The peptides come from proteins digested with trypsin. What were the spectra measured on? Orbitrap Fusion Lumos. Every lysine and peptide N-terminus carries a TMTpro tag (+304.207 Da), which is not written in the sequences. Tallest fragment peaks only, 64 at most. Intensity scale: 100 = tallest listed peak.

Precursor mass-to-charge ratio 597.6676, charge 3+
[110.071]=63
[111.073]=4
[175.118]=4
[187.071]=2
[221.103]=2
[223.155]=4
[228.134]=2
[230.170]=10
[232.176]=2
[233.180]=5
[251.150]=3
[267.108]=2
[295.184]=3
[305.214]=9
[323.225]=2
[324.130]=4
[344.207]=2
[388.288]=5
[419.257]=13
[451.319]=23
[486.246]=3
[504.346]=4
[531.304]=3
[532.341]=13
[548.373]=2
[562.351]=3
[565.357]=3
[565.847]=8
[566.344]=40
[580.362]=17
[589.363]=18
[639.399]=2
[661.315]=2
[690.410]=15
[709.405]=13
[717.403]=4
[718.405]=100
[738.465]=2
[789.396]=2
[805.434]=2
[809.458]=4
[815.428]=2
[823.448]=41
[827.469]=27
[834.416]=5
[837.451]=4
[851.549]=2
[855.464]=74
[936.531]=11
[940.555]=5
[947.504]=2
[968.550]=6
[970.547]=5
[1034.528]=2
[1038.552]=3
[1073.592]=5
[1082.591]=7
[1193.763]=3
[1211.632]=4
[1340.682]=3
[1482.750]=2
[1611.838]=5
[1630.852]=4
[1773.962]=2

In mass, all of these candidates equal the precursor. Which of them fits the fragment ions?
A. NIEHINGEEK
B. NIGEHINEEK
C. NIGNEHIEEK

B, sequence NIGEHINEEK. Tally of matched b and y ions: 8 for A, 15 for B and 9 for C.

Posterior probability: 99%
Annotated peaks: {"110.071": "H immonium", "111.073": "H immonium iso1", "187.071": "int GE", "223.155": "int HI-CO", "228.134": "int IN", "251.150": "int HI", "267.108": "int EH", "305.214": "intact tag", "324.130": "int GEH", "419.257": "b1", "451.319": "y1", "504.346": "a2", "532.341": "b2", "562.351": "y2-H2O", "580.362": "y2", "589.363": "b3", "690.410": "a4", "709.405": "y3", "718.405": "b4", "805.434": "y4-H2O", "823.448": "y4", "827.469": "a5", "837.451": "b5-H2O", "855.464": "b5", "936.531": "y5", "940.555": "a6", "968.550": "b6", "1073.592": "y6", "1082.591": "b7", "1211.632": "b8", "1340.682": "b9"}